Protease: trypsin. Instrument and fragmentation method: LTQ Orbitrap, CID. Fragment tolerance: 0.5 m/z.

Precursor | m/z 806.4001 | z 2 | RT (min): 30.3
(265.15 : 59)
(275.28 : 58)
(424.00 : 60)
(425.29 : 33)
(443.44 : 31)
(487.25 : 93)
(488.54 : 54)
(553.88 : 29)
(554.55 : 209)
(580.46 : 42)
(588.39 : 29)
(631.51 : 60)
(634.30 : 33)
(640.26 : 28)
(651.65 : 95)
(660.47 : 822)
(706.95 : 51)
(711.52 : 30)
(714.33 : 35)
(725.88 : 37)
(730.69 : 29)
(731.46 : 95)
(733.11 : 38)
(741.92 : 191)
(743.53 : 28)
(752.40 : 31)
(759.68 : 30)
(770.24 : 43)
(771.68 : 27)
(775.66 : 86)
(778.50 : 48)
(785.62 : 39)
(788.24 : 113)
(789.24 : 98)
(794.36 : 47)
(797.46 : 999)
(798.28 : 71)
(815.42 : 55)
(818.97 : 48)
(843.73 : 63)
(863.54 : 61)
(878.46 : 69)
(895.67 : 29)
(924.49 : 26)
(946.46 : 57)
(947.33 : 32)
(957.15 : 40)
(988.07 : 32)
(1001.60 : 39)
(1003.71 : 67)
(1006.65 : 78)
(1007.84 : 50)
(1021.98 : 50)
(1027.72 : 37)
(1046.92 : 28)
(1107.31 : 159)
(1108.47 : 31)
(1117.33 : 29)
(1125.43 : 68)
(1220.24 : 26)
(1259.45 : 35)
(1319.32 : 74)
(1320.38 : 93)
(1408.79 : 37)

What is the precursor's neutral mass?
1610.786 Da, found by subtracting 1.00728 from the m/z and multiplying the difference by 2.

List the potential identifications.
EYPDTKFEDLVAGK (confidence 0.99)

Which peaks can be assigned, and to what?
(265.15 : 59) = a2
(275.28 : 58) = ?
(424.00 : 60) = ?
(425.29 : 33) = ?
(443.44 : 31) = ?
(487.25 : 93) = y5 or b4-H2O
(488.54 : 54) = ?
(553.88 : 29) = ?
(554.55 : 209) = y10(2+)
(580.46 : 42) = ?
(588.39 : 29) = ?
(631.51 : 60) = ?
(634.30 : 33) = ?
(640.26 : 28) = ?
(651.65 : 95) = y12-H2O(2+)
(660.47 : 822) = y12(2+)
(706.95 : 51) = ?
(711.52 : 30) = ?
(714.33 : 35) = y7-NH3
(725.88 : 37) = ?
(730.69 : 29) = ?
(731.46 : 95) = y7
(733.11 : 38) = ?
(741.92 : 191) = y13(2+)
(743.53 : 28) = ?
(752.40 : 31) = ?
(759.68 : 30) = ?
(770.24 : 43) = ?
(771.68 : 27) = ?
(775.66 : 86) = ?
(778.50 : 48) = ?
(785.62 : 39) = ?
(788.24 : 113) = ?
(789.24 : 98) = ?
(794.36 : 47) = ?
(797.46 : 999) = prec-H2O(2+)
(798.28 : 71) = ?
(815.42 : 55) = ?
(818.97 : 48) = ?
(843.73 : 63) = ?
(863.54 : 61) = ?
(878.46 : 69) = y8
(895.67 : 29) = ?
(924.49 : 26) = ?
(946.46 : 57) = ?
(947.33 : 32) = ?
(957.15 : 40) = ?
(988.07 : 32) = ?
(1001.60 : 39) = ?
(1003.71 : 67) = ?
(1006.65 : 78) = y9
(1007.84 : 50) = y9 M+1
(1021.98 : 50) = ?
(1027.72 : 37) = ?
(1046.92 : 28) = ?
(1107.31 : 159) = b9-H2O or y10
(1108.47 : 31) = ?
(1117.33 : 29) = ?
(1125.43 : 68) = b9
(1220.24 : 26) = ?
(1259.45 : 35) = ?
(1319.32 : 74) = ?
(1320.38 : 93) = ?
(1408.79 : 37) = b12

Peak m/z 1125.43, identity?
The ion b9 accounts for m/z 1125.43: the first 9 residues (EYPDTKFED), charge 1+.

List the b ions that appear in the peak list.
b9 and b12.